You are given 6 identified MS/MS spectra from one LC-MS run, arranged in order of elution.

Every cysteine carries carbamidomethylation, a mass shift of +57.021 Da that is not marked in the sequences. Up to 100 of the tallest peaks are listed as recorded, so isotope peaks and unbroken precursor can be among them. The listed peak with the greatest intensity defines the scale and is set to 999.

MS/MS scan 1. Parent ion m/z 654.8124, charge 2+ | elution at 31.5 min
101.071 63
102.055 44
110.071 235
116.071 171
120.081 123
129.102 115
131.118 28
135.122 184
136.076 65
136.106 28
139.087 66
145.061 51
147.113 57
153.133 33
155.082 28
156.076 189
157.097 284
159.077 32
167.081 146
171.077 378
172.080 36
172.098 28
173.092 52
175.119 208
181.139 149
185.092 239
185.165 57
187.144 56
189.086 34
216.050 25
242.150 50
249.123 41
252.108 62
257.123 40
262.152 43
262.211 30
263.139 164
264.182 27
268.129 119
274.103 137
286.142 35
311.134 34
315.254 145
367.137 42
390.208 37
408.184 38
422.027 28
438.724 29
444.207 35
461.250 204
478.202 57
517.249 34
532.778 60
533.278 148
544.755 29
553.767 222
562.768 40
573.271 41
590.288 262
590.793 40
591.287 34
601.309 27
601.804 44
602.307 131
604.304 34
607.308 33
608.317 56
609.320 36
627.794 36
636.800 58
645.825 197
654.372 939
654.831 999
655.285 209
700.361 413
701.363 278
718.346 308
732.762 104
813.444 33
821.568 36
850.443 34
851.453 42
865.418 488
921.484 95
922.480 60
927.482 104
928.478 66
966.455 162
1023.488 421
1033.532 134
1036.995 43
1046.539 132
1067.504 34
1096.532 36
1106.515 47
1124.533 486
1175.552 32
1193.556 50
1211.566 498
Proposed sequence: PSTGTFQEAQSR [99%]
From protein: Talin-1 (TLN1, Q9Y490) | Protein's organism: Homo sapiens
Fragment matches: 175.119 [y(1)+]; 262.152 [y(2)+]; 390.208 [y(3)+]; 461.250 [y(4)+]; 590.288 [y(5)+]; 718.346 [y(6)+]; 865.418 [y(7)+]; 966.455 [y(8)+]; 1023.488 [y(9)+]; 1124.533 [y(10)+]; 562.768 [y(10)++]; 1211.566 [y(11)+]; 185.092 [b(2)+]; 286.142 [b(3)+]; 444.207 [b(5)+]; 1106.515 [y(10)-H2O+]; 553.767 [y(10)-H2O++]; 1193.556 [y(11)-H2O+]; 167.081 [b(2)-H2O+]; 268.129 [b(3)-H2O+]; 573.271 [b(6)-H2O+]; 157.097 [a(2)+]; 159.077 [internal-TG]; 171.077 [internal-ST-H2O]; 189.086 [internal-ST]; 249.123 [internal-TF]; 101.071 [imm. Q]; 102.055 [imm. E]; 120.081 [imm. F]; 172.080 [internal-ST-H2O isotope]; 591.287 [y(5)+ isotope]

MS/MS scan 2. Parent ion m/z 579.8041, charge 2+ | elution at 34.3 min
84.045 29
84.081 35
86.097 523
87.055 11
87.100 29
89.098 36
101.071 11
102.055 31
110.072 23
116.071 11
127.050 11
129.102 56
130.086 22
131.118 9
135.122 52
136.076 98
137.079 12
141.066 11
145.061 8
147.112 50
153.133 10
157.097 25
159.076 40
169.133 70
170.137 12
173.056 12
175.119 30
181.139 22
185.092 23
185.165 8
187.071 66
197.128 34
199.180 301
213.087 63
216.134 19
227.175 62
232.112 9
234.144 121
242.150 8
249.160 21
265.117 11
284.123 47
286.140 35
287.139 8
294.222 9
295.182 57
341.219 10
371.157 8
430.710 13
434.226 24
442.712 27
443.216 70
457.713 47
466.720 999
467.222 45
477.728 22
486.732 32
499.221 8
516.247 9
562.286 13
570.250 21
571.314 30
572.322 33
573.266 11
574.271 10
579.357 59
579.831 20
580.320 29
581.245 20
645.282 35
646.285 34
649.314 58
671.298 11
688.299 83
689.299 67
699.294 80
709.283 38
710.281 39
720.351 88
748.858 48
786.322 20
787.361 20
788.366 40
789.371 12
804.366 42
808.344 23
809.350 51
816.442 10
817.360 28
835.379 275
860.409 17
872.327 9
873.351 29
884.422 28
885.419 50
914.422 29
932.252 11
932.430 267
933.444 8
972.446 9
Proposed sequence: LIPN[Deamidated]ASQAESK [99%]
From protein: 14-3-3 protein zeta/delta (YWHAZ, P63104) | Protein's organism: Homo sapiens
Fragment matches: 147.112 [y(1)+]; 234.144 [y(2)+]; 434.226 [y(4)+]; 562.286 [y(5)+]; 649.314 [y(6)+]; 720.351 [y(7)+]; 835.379 [y(8)+]; 932.430 [y(9)+]; 466.720 [y(9)++]; 227.175 [b(2)+]; 129.102 [y(1)-H2O+]; 130.086 [y(1)-NH3+]; 216.134 [y(2)-H2O+]; 914.422 [y(9)-H2O+]; 457.713 [y(9)-H2O++]; 199.180 [a(2)+]; 141.066 [internal-AS-H2O]; 159.076 [internal-AS]; 185.092 [internal-PN[Deamidated]-CO]; 187.071 [internal-N[Deamidated]A]; 213.087 [internal-PN[Deamidated]]; 284.123 [internal-PN[Deamidated]A]; 371.157 [internal-PN[Deamidated]AS]; 570.250 [internal-PN[Deamidated]ASQA]; 84.045 [imm. E-H2O]; 84.081 [imm. K-NH3]; 86.097 [imm. L/I]; 101.071 [imm. Q]; 102.055 [imm. E]; 87.100 [imm. L/I isotope]; 467.222 [y(9)++ isotope]

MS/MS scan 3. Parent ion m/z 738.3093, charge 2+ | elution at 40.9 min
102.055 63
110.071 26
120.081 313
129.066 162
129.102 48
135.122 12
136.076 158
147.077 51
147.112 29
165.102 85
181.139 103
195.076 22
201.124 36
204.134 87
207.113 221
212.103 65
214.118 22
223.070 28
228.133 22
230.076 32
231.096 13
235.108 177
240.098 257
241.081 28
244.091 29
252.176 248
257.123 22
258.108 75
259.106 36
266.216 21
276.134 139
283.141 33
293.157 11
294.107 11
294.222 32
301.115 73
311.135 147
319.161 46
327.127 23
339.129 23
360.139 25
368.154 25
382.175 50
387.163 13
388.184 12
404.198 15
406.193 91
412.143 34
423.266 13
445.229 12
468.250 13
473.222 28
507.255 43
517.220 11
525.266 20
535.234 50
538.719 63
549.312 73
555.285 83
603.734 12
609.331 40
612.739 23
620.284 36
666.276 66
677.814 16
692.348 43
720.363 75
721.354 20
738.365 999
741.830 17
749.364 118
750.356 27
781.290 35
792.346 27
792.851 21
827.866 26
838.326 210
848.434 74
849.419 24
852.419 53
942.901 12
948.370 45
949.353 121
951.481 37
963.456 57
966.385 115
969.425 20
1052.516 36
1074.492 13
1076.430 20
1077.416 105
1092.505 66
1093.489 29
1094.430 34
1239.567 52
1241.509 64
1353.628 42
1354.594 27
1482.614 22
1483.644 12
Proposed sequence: AYFQQGDMESN[Deamidated]GK [99%]
From protein: Glucose-6-phosphate isomerase (GPI, P06744) | Protein's organism: Homo sapiens
Fragment matches: 147.112 [y(1)+]; 204.134 [y(2)+]; 319.161 [y(3)+]; 406.193 [y(4)+]; 535.234 [y(5)+]; 666.276 [y(6)+]; 838.326 [y(8)+]; 966.385 [y(9)+]; 1241.509 [y(11)+]; 235.108 [b(2)+]; 382.175 [b(3)+]; 129.102 [y(1)-H2O+]; 388.184 [y(4)-H2O+]; 517.220 [y(5)-H2O+]; 948.370 [y(9)-H2O+]; 949.353 [y(9)-NH3+]; 1076.430 [y(10)-H2O+]; 1077.416 [y(10)-NH3+]; 538.719 [y(10)-H2O++]; 612.739 [y(11)-NH3++]; 620.284 [b(5)-H2O+]; 207.113 [a(2)+]; 301.115 [internal-QGD]; 102.055 [imm. E]; 120.081 [imm. F]; 136.076 [imm. Y]

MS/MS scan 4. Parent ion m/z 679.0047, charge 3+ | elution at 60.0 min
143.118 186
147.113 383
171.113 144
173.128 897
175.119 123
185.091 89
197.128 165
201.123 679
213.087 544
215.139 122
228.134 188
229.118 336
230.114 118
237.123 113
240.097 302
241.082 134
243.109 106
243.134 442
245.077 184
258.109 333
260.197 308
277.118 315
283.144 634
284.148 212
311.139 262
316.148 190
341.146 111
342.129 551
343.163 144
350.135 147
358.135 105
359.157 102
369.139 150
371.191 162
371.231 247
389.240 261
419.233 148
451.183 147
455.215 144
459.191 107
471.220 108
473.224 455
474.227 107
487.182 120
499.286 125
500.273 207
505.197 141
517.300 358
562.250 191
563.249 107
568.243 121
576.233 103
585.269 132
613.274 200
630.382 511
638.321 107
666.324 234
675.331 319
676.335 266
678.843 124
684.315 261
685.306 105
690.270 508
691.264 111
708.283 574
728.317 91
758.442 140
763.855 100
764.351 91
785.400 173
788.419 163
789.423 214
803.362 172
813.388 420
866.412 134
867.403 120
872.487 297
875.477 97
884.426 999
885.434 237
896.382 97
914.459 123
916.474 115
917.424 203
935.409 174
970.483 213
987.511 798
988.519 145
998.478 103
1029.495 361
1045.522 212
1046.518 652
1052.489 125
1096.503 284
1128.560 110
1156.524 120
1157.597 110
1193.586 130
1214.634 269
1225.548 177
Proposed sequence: QETYADIGGLDNQIQEIK [99%]
From protein: 26S proteasome regulatory subunit 4 (PSMC1, P62191) | Protein's organism: Homo sapiens
Fragment matches: 147.113 [y(1)+]; 260.197 [y(2)+]; 389.240 [y(3)+]; 517.300 [y(4)+]; 630.382 [y(5)+]; 758.442 [y(6)+]; 872.487 [y(7)+]; 987.511 [y(8)+]; 1214.634 [y(11)+]; 258.109 [b(2)+]; 359.157 [b(3)+]; 708.283 [b(6)+]; 935.409 [b(9)+]; 371.231 [y(3)-H2O+]; 499.286 [y(4)-H2O+]; 500.273 [y(4)-NH3+]; 970.483 [y(8)-NH3+]; 240.097 [b(2)-H2O+]; 241.082 [b(2)-NH3+]; 341.146 [b(3)-H2O+]; 342.129 [b(3)-NH3+]; 505.197 [b(4)-NH3+]; 576.233 [b(5)-NH3+]; 690.270 [b(6)-H2O+]; 691.264 [b(6)-NH3+]; 803.362 [b(7)-H2O+]; 230.114 [a(2)+]; 228.134 [internal-IGG]; 343.163 [internal-LDN]; 350.135 [internal-YAD]; 358.135 [internal-DNQ]; 371.191 [internal-IQE]; 451.183 [internal-TYAD]; 471.220 [internal-LDNQ]; 988.519 [y(8)+ isotope]
Probable co-eluting peptide: YFEQLLEEER (2+, m/z 678.33): 175.119 [y(1)+]; 311.139 [b(2)+]; 562.250 [y(4)+]; 568.243 [b(4)+]; 675.331 [y(5)+]; 788.419 [y(6)+]; 916.474 [y(7)+]; 1045.522 [y(8)+]; 1052.489 [b(8)+]

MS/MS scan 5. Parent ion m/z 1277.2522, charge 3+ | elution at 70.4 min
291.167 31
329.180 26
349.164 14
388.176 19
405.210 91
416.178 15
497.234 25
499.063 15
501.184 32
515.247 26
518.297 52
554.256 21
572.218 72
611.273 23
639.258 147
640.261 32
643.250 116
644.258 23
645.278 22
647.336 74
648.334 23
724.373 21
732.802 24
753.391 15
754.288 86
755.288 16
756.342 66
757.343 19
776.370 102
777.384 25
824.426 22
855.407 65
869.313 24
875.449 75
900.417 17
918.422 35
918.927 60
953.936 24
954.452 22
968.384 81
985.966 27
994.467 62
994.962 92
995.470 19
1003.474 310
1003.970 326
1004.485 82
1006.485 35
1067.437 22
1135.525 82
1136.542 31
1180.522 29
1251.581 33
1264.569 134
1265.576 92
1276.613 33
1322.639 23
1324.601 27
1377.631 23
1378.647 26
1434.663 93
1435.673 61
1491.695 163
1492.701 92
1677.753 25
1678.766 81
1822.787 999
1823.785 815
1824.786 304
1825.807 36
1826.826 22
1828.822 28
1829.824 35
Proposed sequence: [Acetyl]-DWALFTYEGNSNDIRVAGTGEGGLEEMVEELNSGK [90%]
From protein: Drebrin-like protein (DBNL, Q9UJU6) | Protein's organism: Homo sapiens
Fragment matches: 291.167 [y(3)+]; 405.210 [y(4)+]; 518.297 [y(5)+]; 647.336 [y(6)+]; 875.449 [y(8)+]; 1006.485 [y(9)+]; 1135.525 [y(10)+]; 1264.569 [y(11)+]; 1377.631 [y(12)+]; 1434.663 [y(13)+]; 1491.695 [y(14)+]; 1677.753 [y(16)+]; 918.422 [y(18)++]; 953.936 [y(19)++]; 1003.474 [y(20)++]; 776.370 [b(6)+]; 388.176 [y(4)-NH3+]; 994.467 [y(20)-H2O++]; 994.962 [y(20)-NH3++]; 329.180 [internal-VAGT]; 648.334 [y(6)+ isotope]; 918.927 [y(18)++ isotope]; 995.470 [y(20)-NH3++ isotope]; 1003.970 [y(20)++ isotope]; 1265.576 [y(11)+ isotope]; 1435.673 [y(13)+ isotope]; 1492.701 [y(14)+ isotope]

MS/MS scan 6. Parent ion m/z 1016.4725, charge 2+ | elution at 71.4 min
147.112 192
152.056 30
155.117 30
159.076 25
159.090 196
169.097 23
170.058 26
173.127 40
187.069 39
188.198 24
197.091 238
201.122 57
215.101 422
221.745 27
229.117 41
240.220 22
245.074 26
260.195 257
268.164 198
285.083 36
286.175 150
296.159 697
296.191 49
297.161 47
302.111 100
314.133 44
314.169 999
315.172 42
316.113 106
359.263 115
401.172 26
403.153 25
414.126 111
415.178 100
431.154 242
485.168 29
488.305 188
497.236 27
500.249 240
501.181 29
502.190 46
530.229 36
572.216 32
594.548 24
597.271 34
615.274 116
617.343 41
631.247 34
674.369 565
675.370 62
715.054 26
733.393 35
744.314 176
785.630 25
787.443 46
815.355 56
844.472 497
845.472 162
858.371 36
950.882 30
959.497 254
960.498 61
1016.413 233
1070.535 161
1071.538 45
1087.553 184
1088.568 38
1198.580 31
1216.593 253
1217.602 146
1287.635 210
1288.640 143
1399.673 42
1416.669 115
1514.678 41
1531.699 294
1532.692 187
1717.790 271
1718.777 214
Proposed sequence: [Carbamyl]-ATVWDEAEQDGIGEEVLK [90%]
From protein: 26S proteasome regulatory subunit 6A (PSMC3, P17980) | Protein's organism: Homo sapiens
Fragment matches: 147.112 [y(1)+]; 260.195 [y(2)+]; 359.263 [y(3)+]; 488.305 [y(4)+]; 617.343 [y(5)+]; 674.369 [y(6)+]; 787.443 [y(7)+]; 844.472 [y(8)+]; 959.497 [y(9)+]; 1087.553 [y(10)+]; 1216.593 [y(11)+]; 1287.635 [y(12)+]; 1416.669 [y(13)+]; 1531.699 [y(14)+]; 1717.790 [y(15)+]; 1070.535 [y(10)-NH3+]; 1198.580 [y(11)-H2O+]; 1514.678 [y(14)-NH3+]; 159.076 [internal-GE-CO]; 173.127 [internal-TV-CO]; 187.069 [internal-GE]; 201.122 [internal-TV]; 229.117 [internal-EV]; 245.074 [internal-DE]; 302.111 [internal-WD]; 316.113 [internal-DEA]; 415.178 [internal-GEEV]; 431.154 [internal-WDE]; 502.190 [internal-WDEA]; 159.090 [imm. W]; 675.370 [y(6)+ isotope]; 845.472 [y(8)+ isotope]; 960.498 [y(9)+ isotope]; 1071.538 [y(10)-NH3+ isotope]; 1217.602 [y(11)+ isotope]; 1288.640 [y(12)+ isotope]; 1532.692 [y(14)+ isotope]

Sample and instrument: Derived from Homo sapiens. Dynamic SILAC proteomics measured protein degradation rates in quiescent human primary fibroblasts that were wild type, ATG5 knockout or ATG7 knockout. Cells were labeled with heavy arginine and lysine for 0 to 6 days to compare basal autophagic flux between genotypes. Lysis, acetone precipitation, two-step trypsin digestion; some samples high-pH fractionated; nano-LC (100 cm column, 3 h gradient) on Orbitrap, data-dependent HCD; MaxQuant SILAC (13C6 Arg/Lys) quantification. Sample conditions: strain: HCA2-hTert; material: primary fibroblasts; genotype: ATG7 knockout; treatment: heavy SILAC labeling (13C6 Arg, 13C6 Lys); time: 2 days of labeling; medium: SILAC MEM with 15% dialyzed FBS; setting: confluent quiescent culture. Which fragmentation method? HCD.